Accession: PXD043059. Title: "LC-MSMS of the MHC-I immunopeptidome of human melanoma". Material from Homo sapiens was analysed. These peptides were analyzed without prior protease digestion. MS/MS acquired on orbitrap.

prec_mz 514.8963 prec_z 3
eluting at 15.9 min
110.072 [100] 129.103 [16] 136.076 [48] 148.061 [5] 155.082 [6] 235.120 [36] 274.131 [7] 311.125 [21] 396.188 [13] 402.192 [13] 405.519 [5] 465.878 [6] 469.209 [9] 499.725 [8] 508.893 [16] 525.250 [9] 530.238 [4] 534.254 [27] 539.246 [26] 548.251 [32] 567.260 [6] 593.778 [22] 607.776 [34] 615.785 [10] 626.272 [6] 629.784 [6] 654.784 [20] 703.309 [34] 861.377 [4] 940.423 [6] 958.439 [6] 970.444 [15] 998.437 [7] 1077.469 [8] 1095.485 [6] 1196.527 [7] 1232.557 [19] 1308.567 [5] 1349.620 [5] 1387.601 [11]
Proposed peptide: HPGSSSGGRQGSHYE
Probability correct: 99%
Other candidates: none
Calculated mass: 1541.6607 Da
Mass error: +4.1 ppm
Protein: Filaggrin (FLG, P20930)
Protein positions: 2465-2479
Species: Homo sapiens
Marked peaks:
immonium H	110.072
immonium Y	136.076
y1	148.061
internal PG	155.082
b2	235.120
b3-H2O	274.131
y2	311.125
y14 3+	469.209
prec-H2O 3+	508.893
y10-H2O 2+	530.238
y10 2+	539.246
b12 2+	548.251
b13-H2O 2+	607.776
y12 2+	626.272
y13 2+	654.784
y14 2+	703.309
y10	1077.469
b12	1095.485
b13	1232.557
y13	1308.567
y14-H2O	1387.601